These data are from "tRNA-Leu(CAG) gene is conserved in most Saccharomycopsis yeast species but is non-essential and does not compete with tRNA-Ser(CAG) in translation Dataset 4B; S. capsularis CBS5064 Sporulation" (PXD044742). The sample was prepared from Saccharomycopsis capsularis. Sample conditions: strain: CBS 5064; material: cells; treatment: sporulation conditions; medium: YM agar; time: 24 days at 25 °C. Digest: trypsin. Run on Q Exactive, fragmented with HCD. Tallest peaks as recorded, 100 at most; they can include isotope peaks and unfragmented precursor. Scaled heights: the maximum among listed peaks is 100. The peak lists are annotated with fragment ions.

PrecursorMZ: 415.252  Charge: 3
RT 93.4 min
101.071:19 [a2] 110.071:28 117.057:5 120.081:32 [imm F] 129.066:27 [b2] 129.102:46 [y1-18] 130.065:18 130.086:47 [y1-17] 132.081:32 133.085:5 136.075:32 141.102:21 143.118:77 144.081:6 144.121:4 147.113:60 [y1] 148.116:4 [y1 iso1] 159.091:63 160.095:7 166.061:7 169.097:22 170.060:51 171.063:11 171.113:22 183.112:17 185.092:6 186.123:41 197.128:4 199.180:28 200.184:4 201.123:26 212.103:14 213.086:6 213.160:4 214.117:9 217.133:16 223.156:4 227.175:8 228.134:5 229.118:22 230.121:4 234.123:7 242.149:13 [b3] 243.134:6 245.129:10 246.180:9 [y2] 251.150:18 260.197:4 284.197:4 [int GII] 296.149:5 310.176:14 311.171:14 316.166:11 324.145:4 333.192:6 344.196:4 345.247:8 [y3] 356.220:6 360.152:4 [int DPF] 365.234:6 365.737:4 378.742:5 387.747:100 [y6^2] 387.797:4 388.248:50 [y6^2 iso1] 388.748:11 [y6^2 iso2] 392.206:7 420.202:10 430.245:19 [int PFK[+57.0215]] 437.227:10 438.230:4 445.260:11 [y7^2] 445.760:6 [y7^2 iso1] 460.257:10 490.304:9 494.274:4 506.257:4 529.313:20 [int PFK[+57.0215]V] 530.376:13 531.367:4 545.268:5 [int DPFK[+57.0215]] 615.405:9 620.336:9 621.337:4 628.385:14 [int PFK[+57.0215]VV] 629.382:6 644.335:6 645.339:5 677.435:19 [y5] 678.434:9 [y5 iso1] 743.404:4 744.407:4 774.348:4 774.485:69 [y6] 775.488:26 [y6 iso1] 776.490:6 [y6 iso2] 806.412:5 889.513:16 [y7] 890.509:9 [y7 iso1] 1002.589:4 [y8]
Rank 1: AGIIDPFK[+57.0215]VVK 75%
Precursor neutral mass: 1242.734 Da